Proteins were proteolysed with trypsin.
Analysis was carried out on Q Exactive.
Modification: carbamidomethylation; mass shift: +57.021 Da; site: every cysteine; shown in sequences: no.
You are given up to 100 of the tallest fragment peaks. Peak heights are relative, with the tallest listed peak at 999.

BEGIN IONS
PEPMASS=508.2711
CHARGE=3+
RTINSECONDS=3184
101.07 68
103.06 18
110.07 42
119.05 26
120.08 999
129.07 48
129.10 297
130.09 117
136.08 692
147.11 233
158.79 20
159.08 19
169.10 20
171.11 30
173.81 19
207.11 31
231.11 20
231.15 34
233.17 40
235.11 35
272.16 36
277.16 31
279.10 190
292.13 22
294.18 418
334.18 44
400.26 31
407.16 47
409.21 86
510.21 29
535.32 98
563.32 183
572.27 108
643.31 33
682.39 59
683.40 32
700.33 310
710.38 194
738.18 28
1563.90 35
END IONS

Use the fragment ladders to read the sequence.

The precursor has m/z 508.2711 and charge 3+, which gives a neutral mass of 1521.791 Da.

y-ion ladder, read starting at the C-terminus, from H2O plus a proton (19.018):
y1 147.11: +128.09 = K
y2 294.18: +147.07 = F
y3 409.21: +115.03 = D
y4 572.27: +163.06 = Y
y5 643.31: +71.04 = A
y6 700.33: +57.02 = G
Between the last y ion and the whole peptide (MH+): 822.47 = an unread stretch

b series, read from the N-terminus, starting from a proton (1.007):
b 400.26: +399.25 = an unread stretch
b 563.32: +163.06 = Y
b 710.38: +147.06 = F

The complement of y 700.33 lies 113.10 from b 710.38: L/I

What the steps support is {399.25}YFLGAYDFK; they leave the rest open. Leu and Ile weigh the same, so both are written L.

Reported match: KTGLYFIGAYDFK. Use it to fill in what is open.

Gap 399.25 -> KTGL (399.248)
The peptide's calculated mass is 1521.787 Da.

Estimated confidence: confident, 99%
Fragment assignments: 101.07 = internal GA-CO, 120.08 = imm F, 129.07 = internal GA, 129.10 = y1-H2O, 130.09 = y1-NH3, 136.08 = imm Y, 147.11 = y1, 159.08 = internal TG, 171.11 = internal GL, 207.11 = internal AY-CO, 235.11 = internal AY, 272.16 = internal TGL, 277.16 = y2-NH3, 279.10 = internal YD, 292.13 = internal GAY, 294.18 = y2, 334.18 = internal GLY, 400.26 = b4, 407.16 = internal GAYD, 409.21 = y3, 563.32 = b5, 572.27 = y4, 643.31 = y5, 700.33 = y6, 710.38 = b6